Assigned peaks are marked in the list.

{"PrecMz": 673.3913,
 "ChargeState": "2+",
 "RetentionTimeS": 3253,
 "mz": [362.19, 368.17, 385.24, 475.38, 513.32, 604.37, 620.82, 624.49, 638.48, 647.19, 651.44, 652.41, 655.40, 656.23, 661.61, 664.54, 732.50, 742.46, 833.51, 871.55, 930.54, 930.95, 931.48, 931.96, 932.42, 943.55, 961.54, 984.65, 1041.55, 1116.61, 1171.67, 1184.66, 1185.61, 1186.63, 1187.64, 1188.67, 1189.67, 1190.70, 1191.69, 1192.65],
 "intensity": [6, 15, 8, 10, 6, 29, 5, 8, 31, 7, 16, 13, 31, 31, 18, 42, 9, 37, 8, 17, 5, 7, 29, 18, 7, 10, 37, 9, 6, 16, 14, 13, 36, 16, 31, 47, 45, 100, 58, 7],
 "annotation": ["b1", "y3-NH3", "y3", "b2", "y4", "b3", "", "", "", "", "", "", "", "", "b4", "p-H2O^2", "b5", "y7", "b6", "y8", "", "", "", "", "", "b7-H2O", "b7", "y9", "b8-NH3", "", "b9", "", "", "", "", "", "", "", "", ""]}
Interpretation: [+304.2071]-GIEGATQPLR
Conf.: confident, 99%
Modifications: a TMTpro tag on the N-terminus
Molecular formula: C52[13C]7H101N15[15N]2O18
Monoisotopic mass: 1344.7686 Da
Error: -0.4 ppm
Explained intensity: 33%
Bond coverage: 8 of 9
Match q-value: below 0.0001
Protein: Riboflavin biosynthesis protein RibD (KY5_1194c, A0A291Q3M6)
Neutral mass: 1344.768 Da
Residues the ladder does not order: P8-L9

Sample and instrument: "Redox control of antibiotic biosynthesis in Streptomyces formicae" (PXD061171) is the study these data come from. The sample was taken from Streptomyces formicae. Cleavage enzyme: trypsin. Instrument: Orbitrap Eclipse, CID. The fragment scans are low resolution (about ±0.5 m/z).